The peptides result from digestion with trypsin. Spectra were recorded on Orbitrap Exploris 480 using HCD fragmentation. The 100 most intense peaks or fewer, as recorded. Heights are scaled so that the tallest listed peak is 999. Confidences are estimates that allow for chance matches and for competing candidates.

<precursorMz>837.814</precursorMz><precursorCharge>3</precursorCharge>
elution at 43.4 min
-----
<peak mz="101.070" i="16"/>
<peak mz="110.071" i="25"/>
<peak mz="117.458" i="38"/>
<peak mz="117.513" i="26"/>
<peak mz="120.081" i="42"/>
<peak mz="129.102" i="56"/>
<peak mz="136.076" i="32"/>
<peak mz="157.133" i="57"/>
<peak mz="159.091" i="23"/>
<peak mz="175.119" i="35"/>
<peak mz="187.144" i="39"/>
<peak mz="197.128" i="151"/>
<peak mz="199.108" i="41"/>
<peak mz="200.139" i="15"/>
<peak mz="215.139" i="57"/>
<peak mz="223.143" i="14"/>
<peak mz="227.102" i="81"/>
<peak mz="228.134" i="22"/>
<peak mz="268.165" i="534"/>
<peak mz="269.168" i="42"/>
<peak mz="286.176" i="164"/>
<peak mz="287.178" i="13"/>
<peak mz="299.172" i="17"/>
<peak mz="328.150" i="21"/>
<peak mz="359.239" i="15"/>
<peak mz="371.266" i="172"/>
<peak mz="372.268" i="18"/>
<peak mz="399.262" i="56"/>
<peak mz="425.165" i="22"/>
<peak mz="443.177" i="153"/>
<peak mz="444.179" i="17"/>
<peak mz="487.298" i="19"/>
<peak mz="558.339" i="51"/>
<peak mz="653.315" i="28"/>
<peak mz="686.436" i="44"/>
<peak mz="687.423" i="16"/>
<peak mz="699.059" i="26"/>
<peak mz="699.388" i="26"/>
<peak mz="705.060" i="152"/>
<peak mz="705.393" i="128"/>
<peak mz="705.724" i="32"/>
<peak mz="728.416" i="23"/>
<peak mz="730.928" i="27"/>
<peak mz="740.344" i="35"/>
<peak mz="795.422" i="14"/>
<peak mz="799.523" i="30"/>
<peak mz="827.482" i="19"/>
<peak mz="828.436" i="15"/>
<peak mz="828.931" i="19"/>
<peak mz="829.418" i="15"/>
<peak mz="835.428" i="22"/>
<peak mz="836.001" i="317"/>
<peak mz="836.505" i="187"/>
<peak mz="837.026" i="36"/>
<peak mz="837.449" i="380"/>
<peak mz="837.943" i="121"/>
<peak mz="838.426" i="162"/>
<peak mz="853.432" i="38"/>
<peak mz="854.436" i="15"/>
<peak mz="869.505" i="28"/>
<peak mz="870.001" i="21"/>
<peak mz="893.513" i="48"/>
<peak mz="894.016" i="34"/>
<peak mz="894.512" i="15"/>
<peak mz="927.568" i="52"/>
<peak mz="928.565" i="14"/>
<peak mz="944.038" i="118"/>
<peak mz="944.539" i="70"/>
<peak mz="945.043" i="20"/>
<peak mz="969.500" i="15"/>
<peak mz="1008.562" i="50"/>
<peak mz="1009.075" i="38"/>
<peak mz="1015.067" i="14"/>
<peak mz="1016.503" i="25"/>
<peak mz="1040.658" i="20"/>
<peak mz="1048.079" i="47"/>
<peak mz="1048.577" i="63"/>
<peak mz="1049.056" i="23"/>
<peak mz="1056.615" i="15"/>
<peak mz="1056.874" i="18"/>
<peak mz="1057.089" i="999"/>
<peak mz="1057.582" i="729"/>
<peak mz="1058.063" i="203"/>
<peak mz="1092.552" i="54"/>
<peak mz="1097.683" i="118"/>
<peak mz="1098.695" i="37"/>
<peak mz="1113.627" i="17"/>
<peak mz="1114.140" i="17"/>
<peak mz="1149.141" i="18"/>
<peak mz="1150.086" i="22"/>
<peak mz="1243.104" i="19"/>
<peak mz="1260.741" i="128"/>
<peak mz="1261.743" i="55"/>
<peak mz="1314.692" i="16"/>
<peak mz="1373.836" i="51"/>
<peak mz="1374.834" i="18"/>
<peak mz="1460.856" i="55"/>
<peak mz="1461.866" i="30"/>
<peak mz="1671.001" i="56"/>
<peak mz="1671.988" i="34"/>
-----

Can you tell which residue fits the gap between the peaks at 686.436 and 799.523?
The residue matching the gap of 113.087 is leucine or isoleucine (L/I), residue mass 113.084.

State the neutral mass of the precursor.
2510.420 Da [(m/z − 1.00728) × 3].

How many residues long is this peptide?
Number of residues: 23.

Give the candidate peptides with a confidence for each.
LTAIPETDPLSLYGLQLKAQLAR
Conf.: 0.99
Also possible: none close

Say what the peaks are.
mz,ion
1057.089,y19 2+
268.165,b3-H2O
836.001,y15 2+
836.505,y15 2+ 13C
371.266,a4
286.176,b3
443.177,int. PETD
197.128,b2-H2O
1260.741,y11
1097.683,y10
944.038,y17 2+
227.102,int. PE
944.539,y17 2+ 13C
1048.577,y19-H2O 2+ 13C
215.139,b2
1671.001,y15
399.262,b4
1261.743,y11 13C
1460.856,y13
927.568,y8
558.339,y5
1373.836,y12
1008.562,y18 2+
893.513,y16 2+
1048.079,y19-H2O 2+
686.436,y6
269.168,b3-H2O 13C
199.108,int. PE-CO
187.144,a2
1098.695,y10 13C
175.119,y1
894.016,y16 2+ 13C
136.076,Y immonium
799.523,y7
1461.866,y13 13C
653.315,int. PETDPL
730.928,y13 2+
328.150,int. PET
1040.658,y9
945.043,y17 2+ 13C2
827.482,y15-NH3 2+
487.298,y4
1374.834,y12 13C
372.268,a4 13C
1149.141,y21 2+
1113.627,y20 2+
444.179,int. PETD 13C
299.172,int. GLQ
687.423,y12 2+
101.070,Q immonium
359.239,y3
200.139,int. KA
894.512,y16 2+ 13C2
928.565,y8 13C
287.178,b3 13C

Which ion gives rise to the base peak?
The peak at m/z 1057.089 belongs to y19 2+, i.e. the last 19 residues (PETDPLSLYGLQLKAQLAR), charge 2+.